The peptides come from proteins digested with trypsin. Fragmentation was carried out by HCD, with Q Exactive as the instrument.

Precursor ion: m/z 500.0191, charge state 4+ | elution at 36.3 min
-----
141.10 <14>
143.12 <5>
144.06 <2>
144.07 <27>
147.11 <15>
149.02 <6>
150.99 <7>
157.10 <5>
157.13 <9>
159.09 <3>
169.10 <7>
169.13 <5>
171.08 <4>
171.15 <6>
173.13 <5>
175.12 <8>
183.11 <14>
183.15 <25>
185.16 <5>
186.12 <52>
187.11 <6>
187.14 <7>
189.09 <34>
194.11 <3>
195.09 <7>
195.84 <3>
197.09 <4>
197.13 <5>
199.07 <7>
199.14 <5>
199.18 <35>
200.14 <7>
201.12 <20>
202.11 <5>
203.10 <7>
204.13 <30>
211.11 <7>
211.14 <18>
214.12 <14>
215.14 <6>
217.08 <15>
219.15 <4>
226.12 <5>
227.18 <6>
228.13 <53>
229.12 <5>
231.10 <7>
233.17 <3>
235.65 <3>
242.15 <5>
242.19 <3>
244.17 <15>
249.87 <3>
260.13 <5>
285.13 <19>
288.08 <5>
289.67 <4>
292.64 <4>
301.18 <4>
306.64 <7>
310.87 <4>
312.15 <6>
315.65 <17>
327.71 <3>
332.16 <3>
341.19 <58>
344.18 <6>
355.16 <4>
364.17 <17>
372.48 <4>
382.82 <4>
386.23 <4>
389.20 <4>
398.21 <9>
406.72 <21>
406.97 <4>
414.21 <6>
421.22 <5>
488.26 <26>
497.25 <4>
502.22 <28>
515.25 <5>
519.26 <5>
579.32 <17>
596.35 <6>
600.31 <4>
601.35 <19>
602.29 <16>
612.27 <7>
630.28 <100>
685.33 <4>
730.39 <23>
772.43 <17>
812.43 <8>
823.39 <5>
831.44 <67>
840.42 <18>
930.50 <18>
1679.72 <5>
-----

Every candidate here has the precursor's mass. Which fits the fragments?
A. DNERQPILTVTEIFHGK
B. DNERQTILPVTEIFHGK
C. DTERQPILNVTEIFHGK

C fits best. How many b and y ions match? 10 for A, 10 for B and 16 for C.

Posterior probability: 0.99
Fragment annotation:
  147.11 y1
  173.13 int VT-CO
  183.11 int VT-H2O
  183.15 int PI-CO
  186.12 y2-H2O
  187.11 y2-NH3
  189.09 a2
  195.09 int HG
  199.07 b2-H2O
  199.18 int IL-CO
  200.14 int LN-CO
  201.12 int VT
  203.10 int TE-CO
  204.13 y2
  211.14 int PI
  214.12 int NV
  217.08 b2
  226.12 int QP
  227.18 int IL
  228.13 int LN
  231.10 int TE
  285.13 int FH
  301.18 y5^2
  306.64 b5-H2O^2
  315.65 b5^2
  341.19 y3
  344.18 int TEI
  355.16 b6-H2O^2
  364.17 b6^2
  414.21 int ERQ
  488.26 y4
  502.22 b4
  515.25 int TERQ
  579.32 y10^2
  601.35 y5
  602.29 a5
  612.27 b5-H2O
  630.28 b5
  730.39 y6
  812.43 a7
  823.39 b7-NH3
  831.44 y7
  840.42 b7
  930.50 y8